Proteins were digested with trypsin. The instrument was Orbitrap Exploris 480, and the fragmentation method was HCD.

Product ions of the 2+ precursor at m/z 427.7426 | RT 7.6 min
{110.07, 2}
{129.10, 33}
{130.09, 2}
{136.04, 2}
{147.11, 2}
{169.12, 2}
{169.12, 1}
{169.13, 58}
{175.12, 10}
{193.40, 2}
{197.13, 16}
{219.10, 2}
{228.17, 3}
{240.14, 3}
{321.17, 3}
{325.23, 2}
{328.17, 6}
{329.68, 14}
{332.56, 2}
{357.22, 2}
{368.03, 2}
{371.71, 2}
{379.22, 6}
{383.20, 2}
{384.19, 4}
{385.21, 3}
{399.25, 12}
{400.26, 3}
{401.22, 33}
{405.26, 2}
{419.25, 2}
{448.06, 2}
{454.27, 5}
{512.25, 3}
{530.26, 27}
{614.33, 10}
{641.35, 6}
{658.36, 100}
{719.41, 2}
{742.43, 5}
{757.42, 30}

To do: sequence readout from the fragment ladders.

A neutral mass of 853.471 Da follows from the precursor at m/z 427.7426 with charge 2+.

y ladder (C-terminus first), start = water + proton (19.018):
y1 175.12: +156.10 = R
y3 401.22: +226.10 = perhaps E + P (order unknown)
y4 530.26: +129.04 = E
y5 658.36: +128.10 = K
y6 757.42: +99.06 = V
Remainder from the last y ion to MH+: 97.06 = P

We read the b series from the N-terminus, starting from a proton (1.007):
b2 197.13: +196.12 = perhaps P + V (order unknown)
b3 325.23: +128.10 = K
b4 454.27: +129.04 = E
Going from the last b ion to the whole peptide (MH+ minus water): 382.20 = a gap, left open

Result: PVKE<226.10>R, incomplete where a mass is shown.

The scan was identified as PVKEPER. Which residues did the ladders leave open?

The gap of 226.10 is PE, calculated 226.095.
Total: 853.466 Da calculated, 853.471 Da from the precursor.

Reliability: confident
Peak labels: 175.12 y1, 401.22 y3, 530.26 y4, 658.36 y5, 329.68 y5++, 757.42 y6, 379.22 y6++, 197.13 b2, 325.23 b3, 454.27 b4, 384.19 y3-NH3, 512.25 y4-H2O, 321.17 y5-NH3++, 169.13 a2, 228.17 int(VK)